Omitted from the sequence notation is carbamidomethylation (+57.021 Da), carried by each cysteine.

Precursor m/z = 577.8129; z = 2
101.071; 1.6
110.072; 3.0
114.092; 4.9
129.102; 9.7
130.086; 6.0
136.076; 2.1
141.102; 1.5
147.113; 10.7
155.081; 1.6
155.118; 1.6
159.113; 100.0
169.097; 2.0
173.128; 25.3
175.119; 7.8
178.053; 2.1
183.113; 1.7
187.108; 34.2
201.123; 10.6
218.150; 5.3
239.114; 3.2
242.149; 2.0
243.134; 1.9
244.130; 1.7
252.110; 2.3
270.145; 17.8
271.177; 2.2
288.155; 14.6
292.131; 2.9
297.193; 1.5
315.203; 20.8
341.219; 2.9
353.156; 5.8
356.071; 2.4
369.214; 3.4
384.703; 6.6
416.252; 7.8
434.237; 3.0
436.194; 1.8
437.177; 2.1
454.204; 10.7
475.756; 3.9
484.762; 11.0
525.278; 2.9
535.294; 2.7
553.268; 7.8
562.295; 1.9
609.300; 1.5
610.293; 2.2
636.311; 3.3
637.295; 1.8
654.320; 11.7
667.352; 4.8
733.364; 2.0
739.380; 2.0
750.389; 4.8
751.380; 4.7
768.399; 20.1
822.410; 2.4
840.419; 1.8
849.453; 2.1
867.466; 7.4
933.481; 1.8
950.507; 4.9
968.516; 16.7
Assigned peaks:
ion	m/z
y1	147.113
y2	218.150
y3	315.203
y4	416.252
y6	667.352
y7	768.399
y7^2	384.703
y8	867.466
y8^2	434.237
y9	968.516
y9^2	484.762
b2	187.108
b3	288.155
b7	739.380
b8	840.419
y1-H2O	129.102
y1-NH3	130.086
y2-NH3	201.123
y3-H2O	297.193
y5-H2O	535.294
y7-H2O	750.389
y7-NH3	751.380
y8-H2O	849.453
y9-H2O	950.507
y9-H2O^2	475.756
b2-H2O	169.097
b3-H2O	270.145
b4-H2O	369.214
b8-H2O	822.410
a2	159.113
int. HT	239.114
int. NH	252.110
int. TNH	353.156
int. TNHT	454.204
imm. H	110.072
Best hit: SVTVTNHTPAK
Estimated probability: 99%
Mods: none; Error: +1.8 ppm; Matched intensity: 77%; Cleavages seen: 8 of 10; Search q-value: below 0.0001; Residues whose order the peaks leave open: S1-V2, N6-H7

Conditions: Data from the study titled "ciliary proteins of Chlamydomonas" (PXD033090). The biological source of the sample is Chlamydomonas reinhardtii. Digestion: trypsin. Spectra from Q Exactive HF, fragmentation method HCD.